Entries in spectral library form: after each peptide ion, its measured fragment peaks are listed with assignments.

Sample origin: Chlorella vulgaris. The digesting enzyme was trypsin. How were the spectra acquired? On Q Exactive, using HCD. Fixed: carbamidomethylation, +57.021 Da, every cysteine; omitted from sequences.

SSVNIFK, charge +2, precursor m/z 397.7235
101.07/2,
102.06/14,
110.07/3,
120.08/14 imm F,
127.09/2,
129.07/12,
129.10/29 y1-H2O,
130.09/14 y1-NH3,
136.08/13,
138.09/2,
141.10/8,
143.12/2,
147.08/22 a2,
147.11/23 y1,
155.12/2,
156.10/5,
157.06/2 b2-H2O,
158.09/3,
159.11/9,
169.10/3,
175.07/11 b2,
175.12/7,
183.11/10,
184.10/2,
187.11/3,
199.11/2,
200.14/7,
201.12/100,
207.11/2,
214.12/13,
216.13/4,
218.15/2,
221.09/2,
228.13/6,
229.12/16,
234.14/12,
244.17/3,
249.16/8,
251.07/3,
256.13/4 b3-H2O,
273.16/4,
276.17/3 y2-H2O,
277.15/5 y2-NH3,
291.17/26,
294.18/22 y2,
301.15/5 internal-SVN,
327.20/6 internal-VNI,
334.18/2,
375.20/2 internal-NIF,
390.14/5,
406.74/2,
407.27/5,
409.22/2,
414.24/2 internal-SVNI,
436.22/3,
454.23/32,
504.28/3 y4-NH3,
521.31/13 y4,
532.28/2,
549.30/2,
567.31/31,
586.37/2,
620.38/13 y5,
707.40/6 y6
P(correct): 99%

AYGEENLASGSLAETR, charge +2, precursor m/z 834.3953
102.06/3 imm E,
136.08/29 imm Y,
141.07/3 internal-AS-H2O,
158.09/2 y1-NH3,
159.08/4 internal-AS,
175.12/11 y1,
187.07/14 internal-GE,
201.12/3 internal-SL,
207.11/31 a2,
221.09/5 internal-YG,
226.08/3 internal-EN-H2O,
228.13/4 internal-NL,
235.11/16 b2,
244.09/5 internal-EN,
258.11/3,
259.09/4 internal-EE,
259.14/3 y2-NH3,
276.17/24 y2,
287.10/2,
292.13/13 b3,
299.17/3 internal-NLA,
316.11/8 internal-GEE,
339.17/3,
350.14/6 internal-YGE,
355.12/2 internal-EEN-H2O,
373.14/3 internal-EEN,
376.15/2,
393.18/6 a4,
403.16/2 b4-H2O,
405.21/7 y3,
421.17/6 b4,
430.16/4 internal-GEEN,
476.25/10 y4,
479.17/7 internal-YGEE,
498.22/2,
543.24/6,
550.21/4 b5,
589.33/7 y5,
614.28/3,
619.23/5,
647.23/7 b6-NH3,
664.26/4 b6,
676.36/6 y6,
732.33/5,
733.38/31 y7,
760.31/4 b7-NH3,
777.34/7 b7,
802.40/3 y8-H2O,
820.41/67 y8,
832.41/2,
873.44/4 y9-H2O,
891.45/100 y9,
1004.54/21 y10,
1060.51/4,
1101.55/3 y11-NH3,
1118.58/30 y11,
1120.57/3,
1230.60/4 y12-NH3,
1231.59/2,
1247.62/17 y12,
1376.65/2,
1416.65/3 y14-NH3,
1433.69/13 y14,
1435.68/4
P(correct): 99%

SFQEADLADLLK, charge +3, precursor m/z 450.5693
101.07/9 imm Q,
102.06/13 imm E,
102.07/4,
104.11/2,
110.07/4,
118.09/14,
120.08/29 imm F,
129.07/4,
129.10/18 y1-H2O,
130.07/8,
130.09/10 y1-NH3,
133.09/13,
136.06/4,
136.08/4,
147.11/16 y1,
149.02/4,
155.08/15,
159.09/6,
173.09/4,
175.12/4,
183.08/4,
184.07/100,
185.13/2,
187.07/5,
201.12/10,
207.11/18 a2,
208.95/4,
210.19/2,
210.95/7,
229.12/5,
235.11/5 b2,
251.07/14,
258.11/8,
260.20/11 y2,
300.12/4,
300.15/12 internal-ADL,
320.92/2,
322.92/2,
363.17/4 b3,
373.28/7 y3,
381.18/4,
419.14/4,
426.16/4,
444.17/2,
460.18/2,
479.20/5,
488.31/9 y4,
492.21/5 b4,
492.68/4,
510.22/2,
515.70/4,
535.18/9,
535.69/6,
543.20/4,
553.24/2,
559.34/16 y5,
565.23/5,
570.73/4,
583.75/4,
593.24/2,
672.42/5 y6,
715.34/5,
717.32/15,
719.34/26
P(correct): 99%